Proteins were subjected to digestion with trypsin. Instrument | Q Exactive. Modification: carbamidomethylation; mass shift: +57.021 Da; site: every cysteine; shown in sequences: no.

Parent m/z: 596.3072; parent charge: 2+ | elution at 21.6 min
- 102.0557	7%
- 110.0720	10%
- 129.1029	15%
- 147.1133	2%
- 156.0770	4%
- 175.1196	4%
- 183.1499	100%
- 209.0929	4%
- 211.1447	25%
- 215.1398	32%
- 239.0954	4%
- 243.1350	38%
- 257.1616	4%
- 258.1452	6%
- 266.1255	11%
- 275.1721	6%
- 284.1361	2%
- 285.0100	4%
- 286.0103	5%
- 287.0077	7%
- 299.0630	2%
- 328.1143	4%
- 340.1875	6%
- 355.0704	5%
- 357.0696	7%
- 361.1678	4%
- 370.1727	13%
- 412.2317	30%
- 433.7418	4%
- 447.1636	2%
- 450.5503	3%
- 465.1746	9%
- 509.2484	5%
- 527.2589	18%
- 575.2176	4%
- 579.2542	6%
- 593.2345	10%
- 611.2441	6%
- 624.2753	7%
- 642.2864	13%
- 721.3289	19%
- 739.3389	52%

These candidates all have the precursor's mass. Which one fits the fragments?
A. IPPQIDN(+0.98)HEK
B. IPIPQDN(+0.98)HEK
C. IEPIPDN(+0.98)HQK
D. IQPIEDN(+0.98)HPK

Selected: C, IEPIPDN(+0.98)HQK. A count of matched b and y ions gives 2 for A, 2 for B, 9 for C and 1 for D.

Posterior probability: 99%
Annotated peaks: y1 = 147.1133; y2 = 275.1721; y3 = 412.2317; y4 = 527.2589; y5 = 642.2864; y6 = 739.3389; y6^2 = 370.1727; b2 = 243.1350; b3 = 340.1875; y1-H2O = 129.1029; y2-H2O = 257.1616; y2-NH3 = 258.1452; y4-H2O = 509.2484; y5-H2O = 624.2753; y6-H2O = 721.3289; y6-H2O^2 = 361.1678; a2 = 215.1398; int PI-CO = 183.1499; int PI = 211.1447; int HQ = 266.1255; int PDN(+0.98) = 328.1143; int PDN(+0.98)H = 465.1746; int PDN(+0.98)HQ = 593.2345; immonium E = 102.0557; immonium H = 110.0720